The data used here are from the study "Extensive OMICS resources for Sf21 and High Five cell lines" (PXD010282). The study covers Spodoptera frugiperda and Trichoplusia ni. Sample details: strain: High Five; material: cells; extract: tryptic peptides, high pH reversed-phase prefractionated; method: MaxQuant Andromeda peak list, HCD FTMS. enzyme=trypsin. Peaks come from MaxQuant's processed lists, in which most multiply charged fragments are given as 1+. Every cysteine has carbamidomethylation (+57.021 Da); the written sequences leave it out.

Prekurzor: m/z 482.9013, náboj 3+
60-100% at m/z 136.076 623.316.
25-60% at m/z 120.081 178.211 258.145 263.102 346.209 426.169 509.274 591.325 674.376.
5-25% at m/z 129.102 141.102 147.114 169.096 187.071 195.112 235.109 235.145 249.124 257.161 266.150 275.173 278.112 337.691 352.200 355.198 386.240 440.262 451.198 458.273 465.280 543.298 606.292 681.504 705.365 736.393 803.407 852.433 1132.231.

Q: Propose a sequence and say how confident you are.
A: FDYVGELNYAQK
Probability correct: 99%

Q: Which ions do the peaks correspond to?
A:
y1: 147.114
y2: 275.173
y3: 346.209
y4: 509.274
y5: 623.316
y6: 736.393
b2: 263.102
b3: 426.169
y1-H2O: 129.102
y2-H2O: 257.161
y2-NH3: 258.145
y5-NH3: 606.292
a2: 235.109
internal-GE: 187.071
internal-NY: 278.112
imm F: 120.081
imm Y: 136.076

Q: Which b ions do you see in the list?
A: b2 and b3.

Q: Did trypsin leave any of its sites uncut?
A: No site was missed.

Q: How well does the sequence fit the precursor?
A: The m/z should be 482.9015 in theory, so the error is -0.4 ppm.